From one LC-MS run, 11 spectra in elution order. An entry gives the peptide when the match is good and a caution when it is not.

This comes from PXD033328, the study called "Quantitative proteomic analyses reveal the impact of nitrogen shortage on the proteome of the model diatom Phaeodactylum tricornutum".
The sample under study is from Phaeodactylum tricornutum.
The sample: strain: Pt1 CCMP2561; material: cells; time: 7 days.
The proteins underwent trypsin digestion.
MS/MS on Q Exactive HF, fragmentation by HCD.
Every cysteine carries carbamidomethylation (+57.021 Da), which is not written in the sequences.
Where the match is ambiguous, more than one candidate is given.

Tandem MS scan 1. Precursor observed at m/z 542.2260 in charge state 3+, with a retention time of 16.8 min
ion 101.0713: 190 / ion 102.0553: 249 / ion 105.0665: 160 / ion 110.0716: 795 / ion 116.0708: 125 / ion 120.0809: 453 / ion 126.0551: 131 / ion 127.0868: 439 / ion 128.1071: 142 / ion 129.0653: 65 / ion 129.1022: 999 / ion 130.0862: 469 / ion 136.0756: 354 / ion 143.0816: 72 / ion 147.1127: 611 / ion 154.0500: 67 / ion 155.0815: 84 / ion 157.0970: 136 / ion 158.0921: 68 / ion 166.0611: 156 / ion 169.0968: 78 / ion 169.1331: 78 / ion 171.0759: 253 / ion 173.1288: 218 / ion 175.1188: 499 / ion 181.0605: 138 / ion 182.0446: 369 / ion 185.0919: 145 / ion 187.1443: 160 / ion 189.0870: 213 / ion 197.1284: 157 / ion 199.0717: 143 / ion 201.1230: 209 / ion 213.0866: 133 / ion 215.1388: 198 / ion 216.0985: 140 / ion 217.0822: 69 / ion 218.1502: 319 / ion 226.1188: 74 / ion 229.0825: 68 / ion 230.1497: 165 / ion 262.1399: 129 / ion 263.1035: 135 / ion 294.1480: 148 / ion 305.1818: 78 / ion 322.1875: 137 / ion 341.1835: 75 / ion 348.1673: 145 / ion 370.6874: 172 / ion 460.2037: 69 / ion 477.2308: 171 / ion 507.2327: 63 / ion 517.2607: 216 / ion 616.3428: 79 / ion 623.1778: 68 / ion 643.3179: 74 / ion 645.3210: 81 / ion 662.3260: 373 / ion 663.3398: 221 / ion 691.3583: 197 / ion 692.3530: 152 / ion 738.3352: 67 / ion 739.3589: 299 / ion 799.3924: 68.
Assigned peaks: y1 +K (147.1127), y2 +A (218.1502), y3 +S (305.1818), y5 +PD (517.2607), b5 (623.1778), y1-H2O (129.1022), y1-NH3 (130.0862), y2-NH3 (201.1230), imm. Q (101.0713), imm. E (102.0553)
Peptide call: DCEM(ox)ALQENPDSAK with an M+1 precursor
Confidence in the match: moderate, 70%
Alternatives: none
Precursor neutral mass: 1623.656 Da (M+1 peak)

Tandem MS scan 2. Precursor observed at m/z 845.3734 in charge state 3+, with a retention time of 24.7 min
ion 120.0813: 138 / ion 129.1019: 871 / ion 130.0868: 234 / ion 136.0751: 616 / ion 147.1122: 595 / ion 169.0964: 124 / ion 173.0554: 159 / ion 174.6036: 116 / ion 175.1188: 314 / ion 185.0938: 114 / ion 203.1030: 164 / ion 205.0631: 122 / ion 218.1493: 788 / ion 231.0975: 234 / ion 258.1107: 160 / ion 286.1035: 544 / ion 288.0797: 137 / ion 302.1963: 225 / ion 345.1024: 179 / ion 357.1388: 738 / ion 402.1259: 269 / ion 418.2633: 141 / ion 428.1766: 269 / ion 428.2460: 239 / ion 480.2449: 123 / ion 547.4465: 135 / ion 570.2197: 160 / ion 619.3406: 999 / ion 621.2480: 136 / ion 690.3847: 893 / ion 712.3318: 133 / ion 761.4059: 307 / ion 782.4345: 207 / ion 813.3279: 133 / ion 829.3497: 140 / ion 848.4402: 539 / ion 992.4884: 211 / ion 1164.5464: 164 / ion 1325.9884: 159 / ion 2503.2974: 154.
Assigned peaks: y1 +K (147.1122), y4 +GTI (418.2633), y7 +GGS (619.3406), y8 +A (690.3847), y9 +A (761.4059), y10 +S (848.4402), y12 +GS (992.4884), y14 +GD (1164.5464), b2 +TE (231.0975), y1-H2O (129.1019), y1-NH3 (130.0868), b4-H2O (357.1388), a2 (203.1030), internal GN(deam) (173.0554), internal N(deam)GD (288.0797), internal GN(deam)GD (345.1024), imm. Y (136.0751)
Peptide call: TEGSSGSYQEIGGN(deam)GDGSSAAGGSGTIK with an M+2 precursor
Confidence in the match: moderate, 80%
Alternatives: TEGSSGSYQ(deam)EIGGNGDGSSAAGGSGTIK with an M+2 precursor, very low, 5%
Species: Phaeodactylum tricornutum
Precursor neutral mass: 2533.098 Da (M+2 peak)

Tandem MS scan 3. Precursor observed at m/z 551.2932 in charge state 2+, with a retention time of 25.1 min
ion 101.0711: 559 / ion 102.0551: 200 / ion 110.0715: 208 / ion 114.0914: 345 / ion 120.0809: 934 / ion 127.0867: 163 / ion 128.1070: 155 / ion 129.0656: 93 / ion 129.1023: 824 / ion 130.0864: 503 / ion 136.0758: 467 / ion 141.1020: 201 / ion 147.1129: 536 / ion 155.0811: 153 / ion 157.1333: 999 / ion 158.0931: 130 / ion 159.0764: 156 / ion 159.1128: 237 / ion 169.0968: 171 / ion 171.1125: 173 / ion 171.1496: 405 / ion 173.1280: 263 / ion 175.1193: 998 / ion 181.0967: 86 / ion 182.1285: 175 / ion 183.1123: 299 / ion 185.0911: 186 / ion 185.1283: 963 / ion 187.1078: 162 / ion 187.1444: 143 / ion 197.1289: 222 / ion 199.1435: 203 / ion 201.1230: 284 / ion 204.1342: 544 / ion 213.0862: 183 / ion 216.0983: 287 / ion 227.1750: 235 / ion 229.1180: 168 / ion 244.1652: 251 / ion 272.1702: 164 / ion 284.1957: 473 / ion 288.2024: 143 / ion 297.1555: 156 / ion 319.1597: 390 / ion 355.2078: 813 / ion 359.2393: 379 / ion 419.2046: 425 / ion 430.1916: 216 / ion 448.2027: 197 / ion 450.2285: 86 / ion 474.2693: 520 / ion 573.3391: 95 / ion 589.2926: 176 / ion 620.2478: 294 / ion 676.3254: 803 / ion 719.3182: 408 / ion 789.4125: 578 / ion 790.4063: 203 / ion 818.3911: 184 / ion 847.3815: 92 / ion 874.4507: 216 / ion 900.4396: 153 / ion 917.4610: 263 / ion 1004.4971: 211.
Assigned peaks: y1 +K (147.1129), y2 +G (204.1342), y3 +N(deam) (319.1597), y4 +E (448.2027), y6 +GD (620.2478), y7 +V (719.3182), y8 +V (818.3911), y9 +V (917.4610), b2 +AI (185.1283), b3 +V (284.1957), y1-H2O (129.1023), y1-NH3 (130.0864), y2-NH3 (187.1078), y4-H2O (430.1916), y9-NH3 (900.4396), y9-H2O 2+ (450.2285), a2 (157.1333), imm. E (102.0551)
Peptide call: AIVVVGDEN(deam)GK
Confidence in the match: very high, 99%
Alternatives: none
Monoisotopic mass: 1100.5714 Da
Bond coverage: 8 of 10
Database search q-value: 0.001
Species: Phaeodactylum tricornutum
Precursor neutral mass: 1100.572 Da
Order not fixed by the main ion series: A1-I2, G6-D7

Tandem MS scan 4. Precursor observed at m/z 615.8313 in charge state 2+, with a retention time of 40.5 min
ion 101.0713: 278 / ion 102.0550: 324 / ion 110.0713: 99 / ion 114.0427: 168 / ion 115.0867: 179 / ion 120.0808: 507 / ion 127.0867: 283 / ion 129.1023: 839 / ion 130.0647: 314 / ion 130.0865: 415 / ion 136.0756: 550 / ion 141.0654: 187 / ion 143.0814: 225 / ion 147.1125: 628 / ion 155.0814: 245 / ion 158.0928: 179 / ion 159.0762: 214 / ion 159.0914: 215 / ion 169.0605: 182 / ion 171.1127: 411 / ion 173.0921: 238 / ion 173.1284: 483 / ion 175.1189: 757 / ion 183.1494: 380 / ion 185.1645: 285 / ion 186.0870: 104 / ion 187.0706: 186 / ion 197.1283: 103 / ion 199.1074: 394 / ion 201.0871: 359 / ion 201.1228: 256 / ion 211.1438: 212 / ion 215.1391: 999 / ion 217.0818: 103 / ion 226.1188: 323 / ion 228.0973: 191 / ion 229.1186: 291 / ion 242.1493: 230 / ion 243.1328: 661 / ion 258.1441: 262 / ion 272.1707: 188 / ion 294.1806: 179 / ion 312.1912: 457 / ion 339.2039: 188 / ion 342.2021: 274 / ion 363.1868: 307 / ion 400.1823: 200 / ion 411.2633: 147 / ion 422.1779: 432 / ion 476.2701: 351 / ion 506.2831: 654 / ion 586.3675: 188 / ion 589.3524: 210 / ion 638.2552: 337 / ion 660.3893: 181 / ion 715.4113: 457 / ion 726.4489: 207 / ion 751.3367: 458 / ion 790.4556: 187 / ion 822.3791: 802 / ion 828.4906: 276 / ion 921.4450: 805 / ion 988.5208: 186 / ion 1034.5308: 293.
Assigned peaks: y1 +R (175.1189), y5 (586.3675), y6 +E (715.4113), y7 +L (828.4906), b2 +GE (187.0706), y1-NH3 (158.0928), b2-H2O (169.0605), a2 (159.0762), imm. Q (101.0713), imm. E (102.0550)
Peptide call: GENTLEVQLAR with an M+1 precursor
Confidence in the match: high, 85%
Alternatives: none
Monoisotopic mass: 1228.6412 Da
Bond coverage: 5 of 10
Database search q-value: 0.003
Species: Phaeodactylum tricornutum
Precursor neutral mass: 1229.648 Da (M+1 peak)
Order not fixed by the main ion series: G1-E2, N3-T4, V7-A10

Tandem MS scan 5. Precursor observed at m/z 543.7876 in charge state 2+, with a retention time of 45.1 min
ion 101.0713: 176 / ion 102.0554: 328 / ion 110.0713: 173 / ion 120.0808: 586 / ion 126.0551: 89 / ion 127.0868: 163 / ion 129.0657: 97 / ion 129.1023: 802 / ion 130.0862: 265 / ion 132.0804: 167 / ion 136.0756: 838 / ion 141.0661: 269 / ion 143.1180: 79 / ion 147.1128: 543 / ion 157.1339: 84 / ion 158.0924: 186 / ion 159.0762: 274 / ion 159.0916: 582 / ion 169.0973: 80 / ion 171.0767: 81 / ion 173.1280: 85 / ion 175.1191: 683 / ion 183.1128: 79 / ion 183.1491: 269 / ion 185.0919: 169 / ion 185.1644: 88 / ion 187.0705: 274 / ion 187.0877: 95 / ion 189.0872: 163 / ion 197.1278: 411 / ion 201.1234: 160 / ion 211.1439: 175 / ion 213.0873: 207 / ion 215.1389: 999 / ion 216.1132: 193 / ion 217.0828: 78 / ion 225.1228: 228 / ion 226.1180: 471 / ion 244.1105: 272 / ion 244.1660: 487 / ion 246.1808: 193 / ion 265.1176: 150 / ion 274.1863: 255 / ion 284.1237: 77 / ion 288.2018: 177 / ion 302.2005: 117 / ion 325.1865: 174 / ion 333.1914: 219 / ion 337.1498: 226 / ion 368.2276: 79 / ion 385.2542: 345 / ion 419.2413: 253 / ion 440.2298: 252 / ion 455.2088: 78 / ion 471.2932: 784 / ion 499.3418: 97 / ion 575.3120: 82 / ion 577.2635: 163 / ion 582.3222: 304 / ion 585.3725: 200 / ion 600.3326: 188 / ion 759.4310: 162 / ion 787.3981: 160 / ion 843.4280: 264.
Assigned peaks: y1 +K (147.1128), y2 +V (246.1808), y4 +PQ (471.2932), y5 +E (600.3326), y7 +GW (843.4280), y1-H2O (129.1023), y1-NH3 (130.0862), y5-H2O (582.3222), b2-H2O (225.1228), a1 (102.0554), a2 (215.1389), internal PQV (325.1865), imm. Q (101.0713), imm. W (159.0916)
Peptide call: ELGWEPQVK with an M+1 precursor
Confidence in the match: very high, 99%
Alternatives: none
Monoisotopic mass: 1084.5553 Da
Bond coverage: 5 of 8
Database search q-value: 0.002
Species: Phaeodactylum tricornutum
Precursor neutral mass: 1085.561 Da (M+1 peak)
Order not fixed by the main ion series: E1-L2, G3-W4, P6-Q7

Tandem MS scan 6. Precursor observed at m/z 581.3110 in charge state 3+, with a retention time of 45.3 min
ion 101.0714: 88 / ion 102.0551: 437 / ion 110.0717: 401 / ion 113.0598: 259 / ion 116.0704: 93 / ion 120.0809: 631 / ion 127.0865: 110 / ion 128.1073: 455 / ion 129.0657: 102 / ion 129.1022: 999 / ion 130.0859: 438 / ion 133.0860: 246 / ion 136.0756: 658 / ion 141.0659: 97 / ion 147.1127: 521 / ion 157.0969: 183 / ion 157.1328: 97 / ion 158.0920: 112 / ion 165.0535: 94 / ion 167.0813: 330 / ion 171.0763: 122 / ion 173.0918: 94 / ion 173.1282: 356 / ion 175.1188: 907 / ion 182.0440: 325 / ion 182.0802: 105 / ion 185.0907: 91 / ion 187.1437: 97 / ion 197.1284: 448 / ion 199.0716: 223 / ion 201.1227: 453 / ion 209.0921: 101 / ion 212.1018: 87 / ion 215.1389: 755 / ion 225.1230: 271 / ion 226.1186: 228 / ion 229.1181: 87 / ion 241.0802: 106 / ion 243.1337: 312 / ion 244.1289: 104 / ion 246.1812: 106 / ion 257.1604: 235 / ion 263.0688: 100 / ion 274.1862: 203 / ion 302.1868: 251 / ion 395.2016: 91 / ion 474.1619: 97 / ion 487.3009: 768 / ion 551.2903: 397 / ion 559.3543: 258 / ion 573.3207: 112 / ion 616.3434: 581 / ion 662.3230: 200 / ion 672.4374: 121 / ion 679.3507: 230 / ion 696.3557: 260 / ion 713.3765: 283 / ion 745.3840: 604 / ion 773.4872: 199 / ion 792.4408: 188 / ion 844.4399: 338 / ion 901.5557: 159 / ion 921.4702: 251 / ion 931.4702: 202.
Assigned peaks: y1 +R (175.1188), y2 +V (274.1862), y5 +GGV (487.3009), y6 +E (616.3434), y7 +E (745.3840), y8 +V (844.4399), y9 +S (931.4702), b2 +DK (244.1289), b6 (713.3765), y1-NH3 (158.0920), y2-NH3 (257.1604), b2-H2O (226.1186), b6-NH3 (696.3557), b7-H2O (792.4408), imm. E (102.0551)
Peptide call: DKLELNPSVEEGGVVR with an M+1 precursor
Confidence in the match: very high, 98%
Alternatives: none
Monoisotopic mass: 1739.9054 Da
Bond coverage: 9 of 15
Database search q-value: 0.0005
Precursor neutral mass: 1740.911 Da (M+1 peak)
Order not fixed by the main ion series: D1-K2, L3-N6, G12-V14

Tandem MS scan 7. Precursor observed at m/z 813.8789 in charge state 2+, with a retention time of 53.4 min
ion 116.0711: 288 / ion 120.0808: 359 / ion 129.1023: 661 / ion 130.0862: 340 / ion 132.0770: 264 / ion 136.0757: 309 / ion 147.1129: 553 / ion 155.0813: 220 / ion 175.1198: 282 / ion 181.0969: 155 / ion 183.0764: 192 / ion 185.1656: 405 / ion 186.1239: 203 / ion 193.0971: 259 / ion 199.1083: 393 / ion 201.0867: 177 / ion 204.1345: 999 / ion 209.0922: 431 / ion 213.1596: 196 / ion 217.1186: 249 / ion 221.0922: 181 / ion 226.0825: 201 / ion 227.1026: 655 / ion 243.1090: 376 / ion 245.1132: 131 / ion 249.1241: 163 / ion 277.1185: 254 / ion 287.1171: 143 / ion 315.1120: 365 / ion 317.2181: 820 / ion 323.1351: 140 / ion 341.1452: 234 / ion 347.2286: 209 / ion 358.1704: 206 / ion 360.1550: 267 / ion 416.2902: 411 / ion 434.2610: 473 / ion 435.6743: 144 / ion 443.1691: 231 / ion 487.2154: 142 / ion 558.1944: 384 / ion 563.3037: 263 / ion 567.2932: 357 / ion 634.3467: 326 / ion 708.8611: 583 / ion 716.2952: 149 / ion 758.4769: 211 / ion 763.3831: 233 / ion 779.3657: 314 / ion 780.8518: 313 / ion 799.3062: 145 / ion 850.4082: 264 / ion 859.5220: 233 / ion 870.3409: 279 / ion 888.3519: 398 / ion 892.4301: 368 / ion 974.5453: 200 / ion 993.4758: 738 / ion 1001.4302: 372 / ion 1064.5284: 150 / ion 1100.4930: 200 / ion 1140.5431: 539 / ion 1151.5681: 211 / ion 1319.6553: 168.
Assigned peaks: y1 +K (147.1129), y3 +SL (347.2286), y4 +S (434.2610), y5 +E (563.3037), y6 +A (634.3467), y7 +E (763.3831), y8 +E (892.4301), y9 +T (993.4758), y10 +F (1140.5431), b2 +(ac)-TT (245.1132), b4 +NQ (487.2154), y1-H2O (129.1023), y1-NH3 (130.0862), b2-H2O (227.1026), b3-H2O (341.1452), a1 (116.0711), a2 (217.1186), imm. F (120.0808)
Peptide call: (ac)-TTNQFTEEAESSLK
Confidence in the match: high, 85%
Alternatives: none
Monoisotopic mass: 1625.7421 Da
Bond coverage: 10 of 13
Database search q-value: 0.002
Species: Phaeodactylum tricornutum
Precursor neutral mass: 1625.743 Da
Order not fixed by the main ion series: T1-T2, N3-Q4, S12-L13

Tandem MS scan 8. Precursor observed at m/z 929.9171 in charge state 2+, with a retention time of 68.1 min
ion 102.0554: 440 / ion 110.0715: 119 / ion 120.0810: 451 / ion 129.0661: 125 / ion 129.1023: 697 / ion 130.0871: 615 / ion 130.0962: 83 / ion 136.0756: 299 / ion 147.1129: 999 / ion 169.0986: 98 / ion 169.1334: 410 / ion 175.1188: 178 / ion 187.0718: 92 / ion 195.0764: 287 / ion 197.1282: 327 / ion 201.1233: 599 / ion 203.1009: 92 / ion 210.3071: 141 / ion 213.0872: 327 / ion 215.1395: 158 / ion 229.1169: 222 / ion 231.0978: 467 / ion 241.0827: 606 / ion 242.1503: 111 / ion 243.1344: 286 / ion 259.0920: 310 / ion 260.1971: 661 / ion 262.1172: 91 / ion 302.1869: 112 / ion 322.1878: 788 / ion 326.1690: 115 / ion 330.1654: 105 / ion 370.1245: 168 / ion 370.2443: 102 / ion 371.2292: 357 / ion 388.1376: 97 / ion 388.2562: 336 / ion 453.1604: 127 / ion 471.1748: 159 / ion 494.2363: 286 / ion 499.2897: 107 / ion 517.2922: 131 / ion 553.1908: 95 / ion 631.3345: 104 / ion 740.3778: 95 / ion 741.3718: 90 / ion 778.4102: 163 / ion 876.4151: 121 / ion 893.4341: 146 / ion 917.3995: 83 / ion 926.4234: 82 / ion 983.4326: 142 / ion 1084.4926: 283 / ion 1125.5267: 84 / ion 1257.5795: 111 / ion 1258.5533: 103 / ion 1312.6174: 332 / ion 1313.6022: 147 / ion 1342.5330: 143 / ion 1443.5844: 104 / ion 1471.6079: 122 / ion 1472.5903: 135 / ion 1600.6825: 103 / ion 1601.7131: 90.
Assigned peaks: y1 +K (147.1129), y2 +L (260.1971), y3 +Q (388.2562), y4 +E (517.2922), y5 +N (631.3345), y6 +F (778.4102), y7 +D (893.4341), y10 +D(na)NL (1257.5795), b2 +EE (259.0920), b3 +E (388.1376), b11 (1342.5330), b12 +E (1471.6079), y1-H2O (129.1023), y1-NH3 (130.0871), y3-H2O (370.2443), y3-NH3 (371.2292), y4-H2O (499.2897), y7-NH3 (876.4151), b2-H2O (241.0827), b3-H2O (370.1245), b4-H2O (471.1748), a1 (102.0554), a2 (231.0978), a12 (1443.5844), internal TL-H2O (197.1282), internal LD-CO (201.1233), internal TL (215.1395), internal LD (229.1169), internal QL (242.1503), internal FN (262.1172), imm. F (120.0810)
Peptide call: EEETLDNLDFNEQLK and a sodium ion in place of a proton (+21.982 Da), position not fixed by the fragments
Confidence in the match: high, 90%
Alternatives: none
Species: Phaeodactylum tricornutum
Precursor neutral mass: 1857.820 Da

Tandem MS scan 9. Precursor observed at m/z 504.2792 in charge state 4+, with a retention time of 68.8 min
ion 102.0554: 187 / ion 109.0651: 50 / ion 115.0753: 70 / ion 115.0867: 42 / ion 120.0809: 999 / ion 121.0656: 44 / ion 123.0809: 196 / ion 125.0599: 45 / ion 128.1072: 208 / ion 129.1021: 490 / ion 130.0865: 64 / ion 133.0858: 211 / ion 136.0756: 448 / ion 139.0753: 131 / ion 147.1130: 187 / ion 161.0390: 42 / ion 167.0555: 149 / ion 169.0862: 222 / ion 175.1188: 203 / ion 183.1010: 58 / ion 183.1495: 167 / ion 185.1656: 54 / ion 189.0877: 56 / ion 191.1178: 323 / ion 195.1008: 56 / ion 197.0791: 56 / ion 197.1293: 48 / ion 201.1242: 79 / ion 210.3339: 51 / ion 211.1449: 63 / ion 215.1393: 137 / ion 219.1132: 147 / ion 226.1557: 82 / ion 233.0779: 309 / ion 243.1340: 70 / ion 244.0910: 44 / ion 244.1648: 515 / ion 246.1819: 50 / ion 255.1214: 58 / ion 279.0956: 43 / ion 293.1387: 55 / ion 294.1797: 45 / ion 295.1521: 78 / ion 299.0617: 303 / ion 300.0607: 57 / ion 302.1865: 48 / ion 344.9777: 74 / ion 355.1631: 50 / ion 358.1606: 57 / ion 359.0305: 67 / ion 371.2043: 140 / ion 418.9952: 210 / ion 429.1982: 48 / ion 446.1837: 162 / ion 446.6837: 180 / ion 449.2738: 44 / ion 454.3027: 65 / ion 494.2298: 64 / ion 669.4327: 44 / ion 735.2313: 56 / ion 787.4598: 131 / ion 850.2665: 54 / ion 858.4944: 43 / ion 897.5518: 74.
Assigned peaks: y1 +K (147.1130), y2 +P (244.1648), y4 +PI (454.3027), y6 +SK (669.4327), y8 +DL (897.5518), y8 2+ (449.2738), b2 +NE (244.0910), y1-H2O (129.1021), y1-NH3 (130.0865), y2-H2O (226.1557), b3-NH3 (355.1631), imm. E (102.0554), imm. Y (136.0756)
Peptide call: NEKPIEELYDLSKPIPK with an M+1 precursor
Confidence in the match: high, 90%
Alternatives: none
Monoisotopic mass: 2012.0830 Da
Bond coverage: 6 of 16
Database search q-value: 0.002
Species: Phaeodactylum tricornutum
Precursor neutral mass: 2013.088 Da (M+1 peak)
Order not fixed by the main ion series: N1-E2, K3-Y9, D10-L11, S12-K13, P14-I15

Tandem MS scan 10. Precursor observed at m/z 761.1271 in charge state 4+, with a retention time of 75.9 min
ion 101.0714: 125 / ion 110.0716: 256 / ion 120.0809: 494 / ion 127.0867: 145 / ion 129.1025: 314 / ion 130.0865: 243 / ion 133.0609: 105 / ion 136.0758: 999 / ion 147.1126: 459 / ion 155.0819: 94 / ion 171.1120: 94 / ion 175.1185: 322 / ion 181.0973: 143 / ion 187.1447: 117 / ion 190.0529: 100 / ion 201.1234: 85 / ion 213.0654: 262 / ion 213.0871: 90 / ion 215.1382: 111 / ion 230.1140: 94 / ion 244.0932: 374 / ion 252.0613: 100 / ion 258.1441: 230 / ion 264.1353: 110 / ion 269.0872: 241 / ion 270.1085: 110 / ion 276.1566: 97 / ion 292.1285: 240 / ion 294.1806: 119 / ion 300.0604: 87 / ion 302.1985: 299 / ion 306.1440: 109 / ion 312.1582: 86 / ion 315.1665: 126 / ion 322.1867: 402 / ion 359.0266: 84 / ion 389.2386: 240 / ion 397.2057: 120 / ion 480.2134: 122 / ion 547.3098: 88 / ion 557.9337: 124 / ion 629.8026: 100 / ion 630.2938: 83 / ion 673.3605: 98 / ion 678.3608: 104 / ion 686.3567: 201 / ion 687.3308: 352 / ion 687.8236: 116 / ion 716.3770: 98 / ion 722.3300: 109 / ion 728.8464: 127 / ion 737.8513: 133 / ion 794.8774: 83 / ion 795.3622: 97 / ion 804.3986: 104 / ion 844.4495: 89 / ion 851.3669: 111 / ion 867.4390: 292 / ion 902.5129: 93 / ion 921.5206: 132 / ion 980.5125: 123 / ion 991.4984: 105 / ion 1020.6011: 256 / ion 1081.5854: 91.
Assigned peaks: y1 +K (147.1126), y2 +E (276.1566), y3 +L (389.2386), y7 (867.4390), y8 +L (980.5125), y9 +T (1081.5854), b2 +DQ (244.0932), b4 +VH (480.2134), b6 +VV (678.3608), b12 2+ (629.8026), b13 2+ +D (687.3308), b14 2+ +T (737.8513), b15 2+ +N (794.8774), b18 3+ +TQA (630.2938), y1-H2O (129.1025), y1-NH3 (130.0865), y2-H2O (258.1441), b14-H2O 2+ (728.8464), a3 (315.1665), internal IG (171.1120), internal TI-CO (187.1447), internal LS (201.1234), internal TI (215.1382), internal TQ (230.1140), imm. Q (101.0714), imm. H (110.0716), imm. Y (136.0758)
Peptide call: DQVHVVHTIGGDDTNTQAATLSDYLLEK with an M+1 precursor
Confidence in the match: high, 90%
Alternatives: DQVHVVHTIGGDDTN(deam)TQAATLSDYLLEK, very low, 5%
The extra dalton could be deamidation or an isotope peak.
Monoisotopic mass: 3039.4785 Da
Bond coverage: 14 of 27
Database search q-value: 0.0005
Species: Phaeodactylum tricornutum
Precursor neutral mass: 3040.479 Da (M+1 peak)
Order not fixed by the main ion series: D1-Q2, V3-H4, H7-D12, T16-A18, S22-L25

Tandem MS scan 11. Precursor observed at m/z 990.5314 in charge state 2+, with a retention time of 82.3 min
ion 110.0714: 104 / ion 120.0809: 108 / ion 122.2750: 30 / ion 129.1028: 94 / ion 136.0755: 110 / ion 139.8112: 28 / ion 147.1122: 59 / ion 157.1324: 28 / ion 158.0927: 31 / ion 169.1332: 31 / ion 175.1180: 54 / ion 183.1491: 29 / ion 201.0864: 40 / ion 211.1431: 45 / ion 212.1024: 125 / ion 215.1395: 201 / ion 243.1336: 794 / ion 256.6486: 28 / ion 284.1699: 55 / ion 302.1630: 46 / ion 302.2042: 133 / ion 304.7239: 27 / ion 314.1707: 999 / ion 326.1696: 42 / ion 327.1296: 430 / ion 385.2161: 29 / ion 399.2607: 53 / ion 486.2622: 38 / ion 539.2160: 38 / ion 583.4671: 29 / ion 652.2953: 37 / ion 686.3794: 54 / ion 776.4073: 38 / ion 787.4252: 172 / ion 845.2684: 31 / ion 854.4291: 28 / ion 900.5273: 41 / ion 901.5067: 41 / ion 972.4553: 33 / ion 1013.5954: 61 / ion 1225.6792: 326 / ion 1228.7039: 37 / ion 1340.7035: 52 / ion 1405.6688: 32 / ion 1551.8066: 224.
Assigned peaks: y1 +K (147.1122), y2 +H (284.1699), y3 +T (385.2161), y4 +T (486.2622), y6 +SL (686.3794), y7 +T (787.4252), y8 +L (900.5273), y9 +L (1013.5954), y11 +PD (1225.6792), y12 +D (1340.7035), y14 +PN (1551.8066), y14 2+ (776.4073), b2 +IE (243.1336), b3 +A (314.1707), y1-H2O (129.1028), a2 (215.1395), internal LP-CO (183.1491), internal EA (201.0864), internal LP (211.1431), internal PN (212.1024), internal PDL (326.1696), internal PND (327.1296), internal PNDPDL (652.2953), imm. H (110.0714)
Peptide call: IEALPNDPDLLTSLTTHK with an M+2 precursor
Confidence in the match: very high, 99%
Alternatives: none
Monoisotopic mass: 1977.0419 Da
Bond coverage: 13 of 17
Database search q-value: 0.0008
Species: Phaeodactylum tricornutum
Precursor neutral mass: 1979.048 Da (M+2 peak)
Order not fixed by the main ion series: I1-E2, P5-N6, P8-D9, S13-L14